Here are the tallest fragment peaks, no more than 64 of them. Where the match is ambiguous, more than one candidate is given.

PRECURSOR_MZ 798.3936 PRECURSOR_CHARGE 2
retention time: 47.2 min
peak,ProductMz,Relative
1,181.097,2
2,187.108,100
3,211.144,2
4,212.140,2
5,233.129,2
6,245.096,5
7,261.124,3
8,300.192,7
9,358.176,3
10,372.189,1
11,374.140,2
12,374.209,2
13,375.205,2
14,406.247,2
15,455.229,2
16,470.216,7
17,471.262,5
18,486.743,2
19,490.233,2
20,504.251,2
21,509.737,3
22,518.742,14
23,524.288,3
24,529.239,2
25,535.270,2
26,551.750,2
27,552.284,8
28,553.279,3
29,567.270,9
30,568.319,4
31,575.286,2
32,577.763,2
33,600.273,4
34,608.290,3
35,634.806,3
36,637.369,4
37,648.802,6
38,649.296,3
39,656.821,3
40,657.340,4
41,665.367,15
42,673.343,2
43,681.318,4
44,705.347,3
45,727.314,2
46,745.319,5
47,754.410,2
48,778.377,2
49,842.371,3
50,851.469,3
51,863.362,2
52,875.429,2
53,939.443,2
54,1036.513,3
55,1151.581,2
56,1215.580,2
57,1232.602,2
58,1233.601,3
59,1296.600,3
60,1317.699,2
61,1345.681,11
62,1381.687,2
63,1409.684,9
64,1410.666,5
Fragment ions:
m/z 187.11: y2
m/z 300.19: y3
m/z 754.41: y7
m/z 851.47: y8
m/z 245.10: b2
m/z 374.14: b3
m/z 745.32: b5
m/z 842.37: b6
m/z 470.22: b7++
m/z 518.74: b8++
m/z 567.27: b9++
m/z 1296.60: b10
m/z 648.80: b10++
m/z 1409.68: b11
m/z 705.35: b11++
m/z 181.10: b2-CH4SO
m/z 681.32: b5-CH4SO
m/z 727.31: b5-H2O
m/z 778.38: b6-CH4SO
m/z 875.43: b7-CH4SO
m/z 509.74: b8-H2O++
m/z 1232.60: b10-CH4SO
m/z 1345.68: b11-CH4SO
m/z 1381.69: a11
m/z 211.14: LP internal
m/z 233.13: PY-CO internal
m/z 261.12: PY internal
m/z 358.18: PPY internal
m/z 372.19: EK(gg) internal
m/z 374.21: PYL internal
m/z 455.23: PPPY internal
m/z 471.26: PPYL internal
m/z 552.28: PPPPY internal
m/z 665.37: PPPPYL internal
m/z 1233.60: b10-CH4SO isotope
Best hit: M(ox)PEK(gg)EPPPPYLPA [99%]
Mods: oxidation on M1 and a diglycine remnant of ubiquitin on K4; Calculated monoisotopic mass: 1594.7701 Da; Explained intensity: 77%; Backbone bonds with an ion: 9 of 12; From protein: Lysosomal-associated transmembrane protein 4A (LAPTM4A, Q15012); Protein positions: 221-233; Taxon: Homo sapiens

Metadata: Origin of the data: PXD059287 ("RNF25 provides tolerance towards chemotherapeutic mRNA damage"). Origin (species): Homo sapiens. The study asks how cells tolerate RNA damage caused by the chemotherapeutic nucleoside analogue azacytidine, and identifies RNF25 as a resistance factor and GCN1/GCN2 as mediators of the integrated stress response. Triple-SILAC-labelled HAP1 cells of different genotypes (control AAVS, RNF25, GCN1 or GCN2 knockout) were treated with cytidine or azacytidine for 4 hours. Labels were pooled, and ubiquitylome (diGly) and phosphoproteome enrichments were analysed. Sample details: strain: HAP1; material: cells; dose: 5 µM; time: 4 hours; extract: diGly (ubiquitin remnant) peptide enrichment. The digest was prepared with trypsin. Precursors were fragmented using HCD; instrument: Q Exactive Plus.